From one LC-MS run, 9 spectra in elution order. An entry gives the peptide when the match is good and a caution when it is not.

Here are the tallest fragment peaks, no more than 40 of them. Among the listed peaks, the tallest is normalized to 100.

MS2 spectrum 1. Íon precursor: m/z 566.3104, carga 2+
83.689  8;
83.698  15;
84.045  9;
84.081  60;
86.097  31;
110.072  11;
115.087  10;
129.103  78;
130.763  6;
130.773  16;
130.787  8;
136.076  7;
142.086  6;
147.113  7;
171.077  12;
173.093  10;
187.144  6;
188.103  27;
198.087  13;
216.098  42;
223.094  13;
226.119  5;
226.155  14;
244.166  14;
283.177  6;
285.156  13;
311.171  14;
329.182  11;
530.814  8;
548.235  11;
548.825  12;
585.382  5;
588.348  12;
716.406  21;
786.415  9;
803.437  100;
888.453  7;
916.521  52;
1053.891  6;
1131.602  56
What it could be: none found
Neutral mass: 1130.606 Da

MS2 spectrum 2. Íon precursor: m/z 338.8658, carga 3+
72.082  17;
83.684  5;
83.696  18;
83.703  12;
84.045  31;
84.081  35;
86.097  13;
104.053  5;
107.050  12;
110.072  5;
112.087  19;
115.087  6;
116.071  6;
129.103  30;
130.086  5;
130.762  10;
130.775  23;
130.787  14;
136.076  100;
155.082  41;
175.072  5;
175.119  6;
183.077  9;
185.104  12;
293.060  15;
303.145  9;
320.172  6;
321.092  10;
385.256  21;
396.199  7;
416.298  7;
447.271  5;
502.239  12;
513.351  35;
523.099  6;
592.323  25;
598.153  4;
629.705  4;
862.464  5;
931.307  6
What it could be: no reliable match
Neutral mass: 1013.576 Da

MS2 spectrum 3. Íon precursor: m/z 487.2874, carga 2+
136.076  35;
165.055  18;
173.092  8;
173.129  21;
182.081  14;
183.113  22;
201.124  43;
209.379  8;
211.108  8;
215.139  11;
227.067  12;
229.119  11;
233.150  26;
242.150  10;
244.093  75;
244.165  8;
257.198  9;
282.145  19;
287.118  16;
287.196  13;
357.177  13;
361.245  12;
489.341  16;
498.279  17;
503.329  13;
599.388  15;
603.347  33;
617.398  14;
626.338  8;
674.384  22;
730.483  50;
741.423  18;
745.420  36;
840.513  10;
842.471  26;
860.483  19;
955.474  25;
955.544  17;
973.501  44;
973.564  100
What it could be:
1. DQLQKKTL	confident, 98%
Formula: C42H76N12O14; Protein match: TRAF3-interacting JNK-activating modulator (TRAF3IP3, Q9Y228); Residues: 468-475; Neutral mass: 972.560 Da
Peaks accounted for: 215.139 [y2-H2O+], 227.067 [b2-NH3+], 233.150 [y2+], 244.093 [b2+], 357.177 [b3+], 361.245 [y3+], 489.341 [y4+], 599.388 [y5-H2O+], 617.398 [y5+], 730.483 [y6+], 741.423 [b6+], 842.471 [b7+], 973.564 [parent+]

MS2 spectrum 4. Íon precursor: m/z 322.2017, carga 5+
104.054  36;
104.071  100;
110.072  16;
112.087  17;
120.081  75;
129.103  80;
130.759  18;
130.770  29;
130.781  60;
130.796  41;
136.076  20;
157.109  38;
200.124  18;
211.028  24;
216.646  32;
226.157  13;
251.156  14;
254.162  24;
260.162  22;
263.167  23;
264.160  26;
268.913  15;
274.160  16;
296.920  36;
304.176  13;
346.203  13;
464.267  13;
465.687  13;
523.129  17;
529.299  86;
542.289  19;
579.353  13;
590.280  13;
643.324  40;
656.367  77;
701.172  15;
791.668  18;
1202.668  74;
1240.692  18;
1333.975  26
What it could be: none found
Neutral mass: 1605.972 Da

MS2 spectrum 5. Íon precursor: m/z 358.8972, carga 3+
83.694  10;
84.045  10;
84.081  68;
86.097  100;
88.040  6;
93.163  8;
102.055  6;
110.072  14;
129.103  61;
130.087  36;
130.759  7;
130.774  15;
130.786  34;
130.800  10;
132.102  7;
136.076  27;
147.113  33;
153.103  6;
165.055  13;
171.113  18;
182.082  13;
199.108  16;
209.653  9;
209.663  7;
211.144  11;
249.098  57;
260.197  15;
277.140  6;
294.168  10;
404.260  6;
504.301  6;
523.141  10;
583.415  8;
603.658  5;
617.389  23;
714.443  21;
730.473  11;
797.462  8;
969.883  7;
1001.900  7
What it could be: unidentified
Neutral mass: 1073.670 Da

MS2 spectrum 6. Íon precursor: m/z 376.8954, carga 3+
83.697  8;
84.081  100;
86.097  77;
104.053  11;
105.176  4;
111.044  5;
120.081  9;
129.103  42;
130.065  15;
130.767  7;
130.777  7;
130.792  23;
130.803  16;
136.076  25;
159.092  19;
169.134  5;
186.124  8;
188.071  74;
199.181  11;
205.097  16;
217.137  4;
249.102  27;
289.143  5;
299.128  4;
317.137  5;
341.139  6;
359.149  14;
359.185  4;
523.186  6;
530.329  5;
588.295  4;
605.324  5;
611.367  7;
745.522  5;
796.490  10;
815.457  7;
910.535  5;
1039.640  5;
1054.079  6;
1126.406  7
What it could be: unknown
Neutral mass: 1127.664 Da

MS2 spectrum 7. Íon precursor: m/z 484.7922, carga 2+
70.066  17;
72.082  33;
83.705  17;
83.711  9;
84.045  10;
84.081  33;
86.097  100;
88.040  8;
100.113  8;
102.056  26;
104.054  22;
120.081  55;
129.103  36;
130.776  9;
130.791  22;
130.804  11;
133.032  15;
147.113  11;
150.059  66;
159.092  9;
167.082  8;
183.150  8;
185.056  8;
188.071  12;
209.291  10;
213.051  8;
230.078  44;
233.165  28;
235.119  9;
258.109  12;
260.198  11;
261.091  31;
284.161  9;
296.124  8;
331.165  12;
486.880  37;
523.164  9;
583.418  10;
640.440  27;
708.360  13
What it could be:
1. DNVGPLIIK	tentative, 45%
2. DNVGPLILK	tentative, 45%
Neutral mass: 967.570 Da
Peaks accounted for (best match): 70.066 [P immonium], 72.082 [V immonium], 84.081 [K-NH3 immonium], 86.097 [L/I immonium], 88.040 [a1+], 129.103 [y1-H2O+], 147.113 [y1+], 213.051 [b2-NH3+], 230.078 [b2+], 260.198 [y2+], 583.418 [y5+], 640.440 [y6+]

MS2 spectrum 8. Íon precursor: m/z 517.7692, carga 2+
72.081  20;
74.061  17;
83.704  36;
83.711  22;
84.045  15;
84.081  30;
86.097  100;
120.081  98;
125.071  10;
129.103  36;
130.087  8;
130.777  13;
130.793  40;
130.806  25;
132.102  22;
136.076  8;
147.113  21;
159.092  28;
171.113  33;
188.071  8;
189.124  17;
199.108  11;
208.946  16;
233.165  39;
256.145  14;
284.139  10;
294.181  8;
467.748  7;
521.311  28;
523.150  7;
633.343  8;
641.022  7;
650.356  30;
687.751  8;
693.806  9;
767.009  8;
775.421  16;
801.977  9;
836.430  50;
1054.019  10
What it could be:
1. TPWEGGLFK	fairly confident, 95%
Formula: C50H71N11O13; Protein match: SUMO-conjugating enzyme UBC9 (UBE2I, P63279); Residues: 51-59; Neutral mass: 1033.524 Da
Peaks accounted for: 74.061 [a1+], 84.045 [E-H2O immonium], 84.081 [K-NH3 immonium], 86.097 [L/I immonium], 120.081 [F immonium], 129.103 [y1-H2O+], 130.087 [y1-NH3+], 147.113 [y1+], 159.092 [W immonium], 171.113 [a2+], 199.108 [b2+], 256.145 [internal-PW-CO], 284.139 [internal-PW], 294.181 [y2+], 521.311 [y5+], 650.356 [y6+], 836.430 [y7+]

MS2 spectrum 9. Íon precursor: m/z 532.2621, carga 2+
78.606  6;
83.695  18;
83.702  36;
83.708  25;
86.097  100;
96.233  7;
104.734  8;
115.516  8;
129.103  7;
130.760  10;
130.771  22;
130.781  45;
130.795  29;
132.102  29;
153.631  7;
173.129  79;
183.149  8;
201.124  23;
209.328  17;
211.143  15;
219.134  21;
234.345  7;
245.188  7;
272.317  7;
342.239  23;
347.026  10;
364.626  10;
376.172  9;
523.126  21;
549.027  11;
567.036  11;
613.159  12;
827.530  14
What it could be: unidentified
Neutral mass: 1062.510 Da

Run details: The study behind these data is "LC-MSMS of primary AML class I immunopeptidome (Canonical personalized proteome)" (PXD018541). Biological source: Homo sapiens. Enzyme field: none; sample not digested. MS instrument: Q Exactive HF.